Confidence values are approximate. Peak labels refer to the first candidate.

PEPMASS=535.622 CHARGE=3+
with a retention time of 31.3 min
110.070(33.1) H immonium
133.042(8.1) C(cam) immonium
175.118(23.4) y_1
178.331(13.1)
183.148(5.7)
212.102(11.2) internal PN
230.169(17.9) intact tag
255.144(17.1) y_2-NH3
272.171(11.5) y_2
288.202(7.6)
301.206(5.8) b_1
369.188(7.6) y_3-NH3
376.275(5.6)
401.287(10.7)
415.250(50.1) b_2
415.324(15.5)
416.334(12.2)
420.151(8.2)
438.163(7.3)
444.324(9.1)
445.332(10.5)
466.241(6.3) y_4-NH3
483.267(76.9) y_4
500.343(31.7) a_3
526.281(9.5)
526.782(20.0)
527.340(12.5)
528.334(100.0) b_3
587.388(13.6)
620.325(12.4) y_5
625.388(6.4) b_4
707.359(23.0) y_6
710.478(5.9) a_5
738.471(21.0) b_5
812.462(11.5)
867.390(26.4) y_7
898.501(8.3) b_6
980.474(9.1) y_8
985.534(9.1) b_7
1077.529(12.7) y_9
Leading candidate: (tmt)-ANLPLC(cam)SHPNPR
Confidence in the match: confident, 99%
Theoretical neutral mass: 1603.8456 Da
Explained intensity: 76%
Source protein: Spermidine synthase (SRM, P19623)
Location: 84-95
Species: Homo sapiens
Observed mass: 1603.844 Da
Specificity: one end was not made by the enzyme
Order taken from the database: P9-N10

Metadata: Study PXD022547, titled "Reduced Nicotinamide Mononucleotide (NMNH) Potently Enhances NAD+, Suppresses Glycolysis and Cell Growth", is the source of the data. Origin (species): Homo sapiens. The digesting enzyme was trypsin. The fragmentation method was HCD, and the measurements were made on Orbitrap Fusion Lumos.